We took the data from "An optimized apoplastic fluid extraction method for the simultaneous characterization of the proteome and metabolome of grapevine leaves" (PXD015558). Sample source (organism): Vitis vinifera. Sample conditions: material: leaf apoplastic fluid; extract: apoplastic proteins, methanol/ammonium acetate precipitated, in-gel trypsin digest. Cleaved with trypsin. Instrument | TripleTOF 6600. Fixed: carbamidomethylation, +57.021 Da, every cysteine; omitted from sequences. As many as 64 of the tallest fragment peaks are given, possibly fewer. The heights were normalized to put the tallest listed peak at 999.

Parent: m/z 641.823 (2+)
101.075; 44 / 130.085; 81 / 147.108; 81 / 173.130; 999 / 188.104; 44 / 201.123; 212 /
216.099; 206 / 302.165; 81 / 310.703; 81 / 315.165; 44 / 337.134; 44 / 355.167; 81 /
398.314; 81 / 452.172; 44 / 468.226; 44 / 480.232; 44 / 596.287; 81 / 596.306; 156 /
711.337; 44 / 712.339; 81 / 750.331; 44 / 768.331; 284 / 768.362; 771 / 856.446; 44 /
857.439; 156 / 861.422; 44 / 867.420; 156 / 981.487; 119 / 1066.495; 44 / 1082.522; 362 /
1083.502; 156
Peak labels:
130.085: y1-NH3
147.108: y1
173.130: a2
188.104: internal-TN-CO
201.123: b2
216.099: internal-TN
302.165: b3
315.165: internal-VTN
596.306: y6
711.337: y7
750.331: y8-H2O
768.362: y8
867.420: y9
981.487: y10
1082.522: y11
ID: TVTNVGDGAASYK - confident, 99%
Formula: C54H87N15O21
Monoisotopic mass: 1281.6201 Da
Backbone bonds with an ion: 7 of 12
Source protein: Subtilisin-like protease SBT1.9 (SBT1.9_0, A0A438DYP9)
Observed mass: 1281.631 Da
Order not shown by the fragments: T1-V2, G8-Y12